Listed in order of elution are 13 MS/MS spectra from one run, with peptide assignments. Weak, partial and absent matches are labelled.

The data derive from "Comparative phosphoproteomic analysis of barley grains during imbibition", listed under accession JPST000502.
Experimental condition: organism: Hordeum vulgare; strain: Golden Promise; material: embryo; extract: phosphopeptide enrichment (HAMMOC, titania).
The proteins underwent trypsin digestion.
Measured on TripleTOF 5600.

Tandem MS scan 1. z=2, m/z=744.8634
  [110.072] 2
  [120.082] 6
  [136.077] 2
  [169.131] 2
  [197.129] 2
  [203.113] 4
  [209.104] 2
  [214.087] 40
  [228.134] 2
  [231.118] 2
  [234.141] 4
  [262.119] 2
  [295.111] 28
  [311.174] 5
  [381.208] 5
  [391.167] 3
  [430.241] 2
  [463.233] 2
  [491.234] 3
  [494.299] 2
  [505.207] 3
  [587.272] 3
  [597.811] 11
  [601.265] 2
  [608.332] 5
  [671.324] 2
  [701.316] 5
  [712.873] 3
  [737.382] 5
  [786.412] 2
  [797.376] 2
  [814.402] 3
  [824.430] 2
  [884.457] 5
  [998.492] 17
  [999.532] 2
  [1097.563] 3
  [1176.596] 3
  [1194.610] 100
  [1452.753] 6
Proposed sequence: not identified

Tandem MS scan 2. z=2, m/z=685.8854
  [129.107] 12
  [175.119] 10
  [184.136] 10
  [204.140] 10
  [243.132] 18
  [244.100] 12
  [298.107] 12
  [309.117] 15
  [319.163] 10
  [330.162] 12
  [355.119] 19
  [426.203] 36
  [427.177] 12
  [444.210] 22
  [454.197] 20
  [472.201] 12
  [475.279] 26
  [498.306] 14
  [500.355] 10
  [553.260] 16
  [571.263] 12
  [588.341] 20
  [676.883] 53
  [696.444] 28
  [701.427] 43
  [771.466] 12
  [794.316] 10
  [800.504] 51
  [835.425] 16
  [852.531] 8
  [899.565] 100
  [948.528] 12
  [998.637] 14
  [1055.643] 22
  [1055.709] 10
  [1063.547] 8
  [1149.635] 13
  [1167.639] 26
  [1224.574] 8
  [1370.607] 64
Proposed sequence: EGEGVVVLLRN[+0.9840]GK
Confidence in the match: fairly confident
Could also be: -
Peak annotations:
319.163,y3
588.341,y5
701.427,y6
800.504,y7
899.565,y8
998.637,y9
1055.643,y10
472.201,b5
571.263,b6
1167.639,b11
298.107,b3-H2O
355.119,b4-H2O
454.197,b5-H2O
553.260,b6-H2O
1149.635,b11-H2O
444.210,a5
676.883,precursor-H2O++

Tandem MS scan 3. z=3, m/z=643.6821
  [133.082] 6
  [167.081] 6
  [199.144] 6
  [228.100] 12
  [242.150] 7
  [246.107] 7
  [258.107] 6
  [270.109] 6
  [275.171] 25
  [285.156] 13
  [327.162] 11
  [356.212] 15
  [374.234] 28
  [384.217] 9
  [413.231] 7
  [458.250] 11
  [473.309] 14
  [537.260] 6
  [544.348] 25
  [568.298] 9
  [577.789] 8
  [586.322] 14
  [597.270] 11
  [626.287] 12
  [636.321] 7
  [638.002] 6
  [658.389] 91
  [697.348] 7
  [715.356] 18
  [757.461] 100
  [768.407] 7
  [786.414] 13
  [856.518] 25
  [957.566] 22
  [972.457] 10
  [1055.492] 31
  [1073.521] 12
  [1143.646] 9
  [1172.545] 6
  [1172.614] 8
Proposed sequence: TGSVLQQ[+0.9840]AGETVVNAVVGAK
Confidence in the match: fairly confident
Could also be: TGSVLQ[+0.9840]QAGETVVNAVVGAK - doubtful
Peak annotations for the first candidate:
275.171,y3
374.234,y4
473.309,y5
544.348,y6
658.389,y7
757.461,y8
856.518,y9
957.566,y10
1143.646,y12
246.107,b3
586.322,b6
715.356,b7
786.414,b8
972.457,b10
1073.521,b11
228.100,b3-H2O
327.162,b4-H2O
568.298,b6-H2O
697.348,b7-H2O
1055.492,b11-H2O
638.002,precursor-NH3+++
199.144,int. VV
242.150,int. LQ
258.107,int. QQ[+0.9840]
285.156,int. VNA

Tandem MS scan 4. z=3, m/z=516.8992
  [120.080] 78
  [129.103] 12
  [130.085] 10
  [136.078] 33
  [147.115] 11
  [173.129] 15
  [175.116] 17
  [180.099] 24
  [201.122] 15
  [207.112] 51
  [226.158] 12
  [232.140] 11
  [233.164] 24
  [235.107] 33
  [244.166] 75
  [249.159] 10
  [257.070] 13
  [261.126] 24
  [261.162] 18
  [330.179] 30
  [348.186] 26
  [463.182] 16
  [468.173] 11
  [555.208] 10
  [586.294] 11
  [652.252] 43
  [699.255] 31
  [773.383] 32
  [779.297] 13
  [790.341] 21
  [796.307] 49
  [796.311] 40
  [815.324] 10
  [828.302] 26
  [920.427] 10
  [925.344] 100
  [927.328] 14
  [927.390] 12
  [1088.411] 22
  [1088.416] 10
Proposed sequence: LSFLYPSC[+305.0682]TGR
Confidence in the match: fairly confident
Could also be: -
Peak annotations:
175.116,y1
232.140,y2
828.302,y5
925.344,y6
463.182,y6++
1088.416,y7
201.122,b2
348.186,b3
330.179,b3-H2O
173.129,a2
120.080,imm F
136.078,imm Y

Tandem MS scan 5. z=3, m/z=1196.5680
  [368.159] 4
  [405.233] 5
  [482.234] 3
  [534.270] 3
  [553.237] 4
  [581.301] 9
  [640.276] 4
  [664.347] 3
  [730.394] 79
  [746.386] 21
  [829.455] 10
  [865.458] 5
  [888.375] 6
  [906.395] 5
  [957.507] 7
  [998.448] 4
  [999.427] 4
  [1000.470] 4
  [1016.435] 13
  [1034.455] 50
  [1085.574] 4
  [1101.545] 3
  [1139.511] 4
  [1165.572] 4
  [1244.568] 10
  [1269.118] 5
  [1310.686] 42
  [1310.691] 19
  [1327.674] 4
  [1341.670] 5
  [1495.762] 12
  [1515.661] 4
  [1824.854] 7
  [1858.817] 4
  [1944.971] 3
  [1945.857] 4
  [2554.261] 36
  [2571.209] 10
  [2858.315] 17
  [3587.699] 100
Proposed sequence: Q[+0.9840]QQGQSFTQPQQQQSQSFGQPQQQVPVEVMR
Confidence in the match: doubtful
Could also be: QQQGQ[+0.9840]SFTQPQQQQSQSFGQPQQQVPVEVMR - doubtful; QQ[+0.9840]QGQSFTQPQQQQSQSFGQPQQQVPVEVMR - doubtful; QQQ[+0.9840]GQSFTQPQQQQSQSFGQPQQQVPVEVMR - doubtful
Peak annotations for the first candidate:
405.233,y3
534.270,y4
730.394,y6
829.455,y7
957.507,y8
1085.574,y9
1310.686,y11
1495.762,y13
1944.971,y17
2554.261,y22
1341.670,y23++
906.395,b8
1034.455,b9
1515.661,b13
1858.817,b16
1945.857,b17
2858.315,b25
1269.118,y22-NH3++
368.159,b3-H2O
553.237,b5-H2O
640.276,b6-H2O
888.375,b8-H2O
1016.435,b9-H2O
3587.699,precursor
482.234,int. QPQQ
581.301,int. PQQQV

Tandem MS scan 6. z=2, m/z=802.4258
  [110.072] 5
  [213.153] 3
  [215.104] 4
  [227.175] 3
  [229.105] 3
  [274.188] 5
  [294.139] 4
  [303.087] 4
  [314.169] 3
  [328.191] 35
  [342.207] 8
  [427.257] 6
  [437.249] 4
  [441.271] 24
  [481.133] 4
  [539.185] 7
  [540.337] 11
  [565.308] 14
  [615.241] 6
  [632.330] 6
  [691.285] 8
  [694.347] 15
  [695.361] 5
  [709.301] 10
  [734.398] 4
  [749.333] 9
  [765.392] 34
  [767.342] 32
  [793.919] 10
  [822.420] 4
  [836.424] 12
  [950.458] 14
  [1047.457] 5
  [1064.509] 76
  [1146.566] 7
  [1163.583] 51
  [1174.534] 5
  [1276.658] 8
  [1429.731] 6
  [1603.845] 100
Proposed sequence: VDILVNNAAEQYVR
Confidence in the match: confident
Could also be: -
Peak annotations:
274.188,y2
437.249,y3
565.308,y4
694.347,y5
765.392,y6
836.424,y7
950.458,y8
1064.509,y9
1163.583,y10
1276.658,y11
215.104,b2
328.191,b3
441.271,b4
540.337,b5
1429.731,b13
1146.566,y10-NH3
822.420,b8-NH3
793.919,precursor-NH3++
1603.845,precursor
227.175,int. IL

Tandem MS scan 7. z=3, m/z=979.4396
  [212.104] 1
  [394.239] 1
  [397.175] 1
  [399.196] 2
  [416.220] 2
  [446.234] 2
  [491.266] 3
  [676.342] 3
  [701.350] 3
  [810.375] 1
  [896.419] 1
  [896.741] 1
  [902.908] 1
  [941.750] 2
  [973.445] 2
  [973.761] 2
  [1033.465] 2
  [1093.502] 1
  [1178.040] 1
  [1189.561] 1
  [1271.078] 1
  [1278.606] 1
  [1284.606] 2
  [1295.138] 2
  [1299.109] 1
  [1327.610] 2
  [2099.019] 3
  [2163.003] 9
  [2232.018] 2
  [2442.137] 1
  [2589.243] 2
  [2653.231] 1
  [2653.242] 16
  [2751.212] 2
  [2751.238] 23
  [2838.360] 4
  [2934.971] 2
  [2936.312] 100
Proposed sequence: NAPGGPLS[+79.9663]PGGFSVNRPGTGGMM[+15.9949]PGMPGSR
Confidence in the match: doubtful
Could also be: NAPGGPLS[+79.9663]PGGFSVNRPGTGGM[+15.9949]MPGMPGSR - doubtful; NAPGGPLS[+79.9663]PGGFSVNRPGTGGMMPGM[+15.9949]PGSR - doubtful; NAPGGPLS[+79.9663]PGGFSVNRP[+15.9949]GTGGMMPGMPGSR - doubtful
Peak annotations for the first candidate:
416.220,y4
701.350,y7
902.908,y18++
1033.465,y21++
2163.003,y22
1327.610,y27++
2751.212,y28
397.175,b5
399.196,y4-NH3
2232.018,y23-H3PO4
2442.137,y25-H3PO4
1278.606,y27-H3PO4++
2653.242,y28-H3PO4
676.342,b8-H3PO4
973.445,precursor-H2O+++
973.761,precursor-NH3+++
212.104,int. PGG

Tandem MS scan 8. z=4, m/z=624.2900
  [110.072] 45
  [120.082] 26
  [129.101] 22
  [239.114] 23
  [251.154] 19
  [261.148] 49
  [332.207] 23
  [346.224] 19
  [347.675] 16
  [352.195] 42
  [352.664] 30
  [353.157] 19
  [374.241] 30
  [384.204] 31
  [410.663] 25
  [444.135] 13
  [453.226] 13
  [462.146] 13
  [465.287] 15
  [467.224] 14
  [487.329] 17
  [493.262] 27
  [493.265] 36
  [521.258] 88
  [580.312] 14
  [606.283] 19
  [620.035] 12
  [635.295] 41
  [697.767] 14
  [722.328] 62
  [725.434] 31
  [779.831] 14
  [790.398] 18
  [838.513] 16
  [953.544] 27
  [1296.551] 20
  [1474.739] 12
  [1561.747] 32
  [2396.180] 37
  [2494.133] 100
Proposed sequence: RSAS[+79.9663]HNSLSGSDDFDLTHLLNK
Confidence in the match: tentative
Could also be: RS[+79.9663]ASHNSLSGSDDFDLTHLLNK - tentative
Peak annotations for the first candidate:
374.241,y3
487.329,y4
725.434,y6
838.513,y7
953.544,y8
1474.739,y13
1561.747,y14
521.258,y14+++
410.663,b7++
697.767,b13++
129.101,y1-H2O
384.204,b4-H3PO4
635.295,b6-H3PO4
722.328,b7-H3PO4
1296.551,b13-H3PO4
779.831,b15-H3PO4++
620.035,precursor-NH3++++
2494.133,precursor
239.114,int. TH
465.287,int. LTHL
467.224,int. DLTH
110.072,imm H
120.082,imm F

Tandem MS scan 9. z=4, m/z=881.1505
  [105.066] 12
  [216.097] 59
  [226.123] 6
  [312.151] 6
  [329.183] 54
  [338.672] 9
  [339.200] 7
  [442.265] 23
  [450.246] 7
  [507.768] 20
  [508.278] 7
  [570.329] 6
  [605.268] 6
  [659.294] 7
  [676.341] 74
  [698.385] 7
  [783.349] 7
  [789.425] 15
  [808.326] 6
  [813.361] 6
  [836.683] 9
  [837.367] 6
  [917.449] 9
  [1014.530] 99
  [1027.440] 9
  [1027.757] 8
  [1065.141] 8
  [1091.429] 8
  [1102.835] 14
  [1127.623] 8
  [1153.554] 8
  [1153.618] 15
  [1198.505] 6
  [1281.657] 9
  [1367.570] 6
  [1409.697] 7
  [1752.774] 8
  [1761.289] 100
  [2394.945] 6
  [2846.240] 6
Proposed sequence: SQMFQQSSC[+57.0215]HVLQ[+0.9840]QQC[+57.0215]C[+57.0215]QQLPQIPEQFR
Confidence in the match: doubtful
Could also be: SQMFQQSSC[+57.0215]HVLQQ[+0.9840]QC[+57.0215]C[+57.0215]QQLPQIPEQFR - doubtful; SQMFQQSSC[+57.0215]HVLQQQ[+0.9840]C[+57.0215]C[+57.0215]QQLPQIPEQFR - doubtful; SQMFQQSSC[+57.0215]HVLQQQC[+57.0215]C[+57.0215]Q[+0.9840]QLPQIPEQFR - doubtful
Peak annotations for the first candidate:
450.246,y3
676.341,y5
338.672,y5++
789.425,y6
1014.530,y8
507.768,y8++
1127.623,y9
1102.835,y26+++
216.097,b2
837.367,b7
2394.945,b19
2846.240,b23
1761.289,precursor++
339.200,int. QLP

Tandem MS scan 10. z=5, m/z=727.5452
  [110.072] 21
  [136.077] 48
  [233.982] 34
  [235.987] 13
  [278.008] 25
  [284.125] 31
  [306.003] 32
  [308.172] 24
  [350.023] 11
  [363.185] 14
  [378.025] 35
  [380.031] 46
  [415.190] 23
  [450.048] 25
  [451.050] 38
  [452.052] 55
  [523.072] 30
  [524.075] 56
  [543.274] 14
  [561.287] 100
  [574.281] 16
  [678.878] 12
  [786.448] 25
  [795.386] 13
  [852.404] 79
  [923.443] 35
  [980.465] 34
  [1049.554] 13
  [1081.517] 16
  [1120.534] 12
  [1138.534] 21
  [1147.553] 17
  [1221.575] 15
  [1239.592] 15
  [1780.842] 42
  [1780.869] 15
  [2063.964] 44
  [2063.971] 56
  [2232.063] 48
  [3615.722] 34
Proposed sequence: no confident match

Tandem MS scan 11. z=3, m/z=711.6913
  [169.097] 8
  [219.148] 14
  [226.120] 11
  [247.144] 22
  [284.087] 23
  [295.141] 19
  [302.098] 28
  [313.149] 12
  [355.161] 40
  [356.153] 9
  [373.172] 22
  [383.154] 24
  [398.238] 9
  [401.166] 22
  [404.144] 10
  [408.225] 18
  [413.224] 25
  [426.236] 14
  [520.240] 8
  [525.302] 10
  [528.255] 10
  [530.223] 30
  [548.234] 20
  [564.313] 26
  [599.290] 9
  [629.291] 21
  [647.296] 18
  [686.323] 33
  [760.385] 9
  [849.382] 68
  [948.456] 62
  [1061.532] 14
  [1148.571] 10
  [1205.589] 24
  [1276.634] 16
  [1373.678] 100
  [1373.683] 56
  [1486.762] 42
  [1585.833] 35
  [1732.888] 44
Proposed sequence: EGDVFVIPAGSIVYSAN[+0.9840]THR
Confidence in the match: confident
Could also be: -
Peak annotations:
413.224,y3
528.255,y4
599.290,y5
686.323,y6
849.382,y7
948.456,y8
1061.532,y9
1148.571,y10
1205.589,y11
1276.634,y12
1373.678,y13
1486.762,y14
1585.833,y15
1732.888,y16
302.098,b3
401.166,b4
548.234,b5
647.296,b6
760.385,b7
284.087,b3-H2O
383.154,b4-H2O
530.223,b5-H2O
629.291,b6-H2O
373.172,a4
520.240,a5
169.097,int. PA
219.148,int. VF-CO
226.120,int. PAG
247.144,int. VF
313.149,int. PAGS
426.236,int. PAGSI
525.302,int. PAGSIV

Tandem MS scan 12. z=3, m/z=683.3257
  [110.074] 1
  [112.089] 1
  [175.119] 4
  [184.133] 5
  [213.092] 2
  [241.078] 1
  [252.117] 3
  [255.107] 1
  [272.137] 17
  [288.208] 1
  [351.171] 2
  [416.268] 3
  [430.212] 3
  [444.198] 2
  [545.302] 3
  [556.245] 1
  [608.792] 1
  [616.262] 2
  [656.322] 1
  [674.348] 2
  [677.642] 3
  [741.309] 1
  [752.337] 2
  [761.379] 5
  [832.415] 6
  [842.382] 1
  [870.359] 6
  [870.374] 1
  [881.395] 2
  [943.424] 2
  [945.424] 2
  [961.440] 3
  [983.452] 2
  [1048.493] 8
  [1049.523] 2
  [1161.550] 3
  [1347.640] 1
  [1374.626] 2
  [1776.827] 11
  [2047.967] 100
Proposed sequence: RN[+0.9840]SRGEGEISEASEEQIR
Confidence in the match: fairly confident
Could also be: -
Peak annotations:
175.119,y1
288.208,y2
416.268,y3
545.302,y4
674.348,y5
761.379,y6
832.415,y7
1048.493,y9
1347.640,y12
1776.827,y16
272.137,b2
351.171,b6++
444.198,b8++
608.792,b11++
1374.626,b13
752.337,b14++
255.107,b2-NH3
870.374,b8-NH3
983.452,b9-NH3
677.642,precursor-NH3+++
2047.967,precursor

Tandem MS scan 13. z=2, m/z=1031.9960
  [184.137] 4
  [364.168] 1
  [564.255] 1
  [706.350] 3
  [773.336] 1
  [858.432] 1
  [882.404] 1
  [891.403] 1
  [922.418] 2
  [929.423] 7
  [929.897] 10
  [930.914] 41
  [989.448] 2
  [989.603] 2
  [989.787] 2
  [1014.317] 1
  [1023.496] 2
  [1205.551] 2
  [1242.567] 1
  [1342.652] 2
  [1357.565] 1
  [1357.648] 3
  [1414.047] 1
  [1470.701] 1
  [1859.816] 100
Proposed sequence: VTVHHFHGNNVDLGTAC[+57.0215]GK
Confidence in the match: fairly confident
Could also be: -
Peak annotations:
364.168,y3
706.350,y7
1205.551,y12
882.404,y16++
858.432,b7
1357.648,b12
1470.701,b13
1859.816,b17
1023.496,precursor-NH3++